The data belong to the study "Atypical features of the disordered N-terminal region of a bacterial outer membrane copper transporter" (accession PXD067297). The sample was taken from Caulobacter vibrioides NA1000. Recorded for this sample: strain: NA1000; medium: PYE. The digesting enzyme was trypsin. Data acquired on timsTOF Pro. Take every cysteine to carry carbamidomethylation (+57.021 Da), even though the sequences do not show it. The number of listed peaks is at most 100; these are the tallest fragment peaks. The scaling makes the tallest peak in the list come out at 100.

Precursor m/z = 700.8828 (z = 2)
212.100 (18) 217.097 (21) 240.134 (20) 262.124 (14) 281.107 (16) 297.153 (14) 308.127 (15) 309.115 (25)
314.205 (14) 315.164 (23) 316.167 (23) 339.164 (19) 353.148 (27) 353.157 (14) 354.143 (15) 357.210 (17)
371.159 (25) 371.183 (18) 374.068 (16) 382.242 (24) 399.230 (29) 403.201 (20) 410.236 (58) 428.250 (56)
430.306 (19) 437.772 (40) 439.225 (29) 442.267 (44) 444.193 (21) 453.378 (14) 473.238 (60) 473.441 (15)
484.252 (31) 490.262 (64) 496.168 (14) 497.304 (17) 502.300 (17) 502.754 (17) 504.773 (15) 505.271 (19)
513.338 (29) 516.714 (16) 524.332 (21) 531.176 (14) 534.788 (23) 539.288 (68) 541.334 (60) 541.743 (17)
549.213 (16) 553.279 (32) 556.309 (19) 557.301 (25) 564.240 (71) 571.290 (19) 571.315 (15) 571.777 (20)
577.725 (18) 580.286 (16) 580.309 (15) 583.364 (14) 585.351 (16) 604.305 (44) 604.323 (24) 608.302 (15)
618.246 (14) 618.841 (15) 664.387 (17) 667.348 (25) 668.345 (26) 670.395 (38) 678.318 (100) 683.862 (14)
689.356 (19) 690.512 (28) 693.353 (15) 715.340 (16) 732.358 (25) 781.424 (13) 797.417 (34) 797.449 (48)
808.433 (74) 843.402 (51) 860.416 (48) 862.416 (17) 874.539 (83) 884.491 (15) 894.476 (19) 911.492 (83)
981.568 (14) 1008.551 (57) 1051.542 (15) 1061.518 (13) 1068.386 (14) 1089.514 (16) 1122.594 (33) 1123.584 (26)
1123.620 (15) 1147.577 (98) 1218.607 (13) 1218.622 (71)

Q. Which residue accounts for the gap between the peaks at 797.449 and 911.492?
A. A difference of 114.043 is observed; it matches asparagine (N), residue mass 114.043.

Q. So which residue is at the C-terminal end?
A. Phenylalanine, F.

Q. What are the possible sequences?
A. {"VQSLIQQNPNLF": 0.99}

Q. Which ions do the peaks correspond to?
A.
- y4, 490.262
- y5, 604.305
- y6, 732.358
- y7, 860.416
- b3, 315.164
- b4, 428.250
- b5, 541.334
- b7, 797.449
- b8, 911.492
- b9, 1008.551
- b10, 1122.594
- y4-NH3, 473.238
- y6-NH3, 715.340
- y7-NH3, 843.402
- b3-H2O, 297.153
- b4-H2O, 410.236
- b8-NH3, 894.476
- a5, 513.338
- int. SLI, 314.205
- int. NPNL, 439.225
- int. QSLI, 442.267
- int. IQQN, 484.252

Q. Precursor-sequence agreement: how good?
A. The calculated m/z is 700.8803, so the error is +3.6 ppm.

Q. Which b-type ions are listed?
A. b3, b4, b5, b7, b8, b9 and b10.

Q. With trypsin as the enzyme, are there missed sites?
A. No.

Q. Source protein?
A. YnbE-like lipoprotein (CCNA_03666, A0A0H3CDP7), residues 50 to 61.